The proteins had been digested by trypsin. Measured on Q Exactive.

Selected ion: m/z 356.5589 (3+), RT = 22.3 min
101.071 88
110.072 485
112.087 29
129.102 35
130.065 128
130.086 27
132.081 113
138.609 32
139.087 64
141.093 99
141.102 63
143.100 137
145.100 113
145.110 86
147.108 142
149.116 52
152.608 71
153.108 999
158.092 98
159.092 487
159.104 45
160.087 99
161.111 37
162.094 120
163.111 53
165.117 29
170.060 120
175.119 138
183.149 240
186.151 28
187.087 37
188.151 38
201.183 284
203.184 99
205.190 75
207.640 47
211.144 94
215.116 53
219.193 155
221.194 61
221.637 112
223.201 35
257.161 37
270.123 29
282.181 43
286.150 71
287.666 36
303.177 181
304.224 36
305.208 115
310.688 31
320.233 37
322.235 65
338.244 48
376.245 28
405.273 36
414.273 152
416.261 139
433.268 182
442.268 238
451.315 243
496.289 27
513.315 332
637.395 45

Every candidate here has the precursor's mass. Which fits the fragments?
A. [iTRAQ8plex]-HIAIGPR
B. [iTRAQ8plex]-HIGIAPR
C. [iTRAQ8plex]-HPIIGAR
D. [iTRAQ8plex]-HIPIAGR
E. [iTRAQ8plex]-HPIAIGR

The answer is D. Counting the matched b and y ions gives 5 for A, 5 for B, 5 for C, 7 for D and 4 for E.

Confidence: firm
Peaks accounted for: 175.119 = y1, 303.177 = y3, 416.261 = y4, 513.315 = y5, 257.161 = y5 2+, 442.268 = b1, 221.637 = b1 2+, 158.092 = y1-NH3, 215.116 = y2-NH3, 286.150 = y3-NH3, 496.289 = y5-NH3, 414.273 = a1, 282.181 = internal PIA, 110.072 = Imm-H, 112.087 = Imm-R-NH3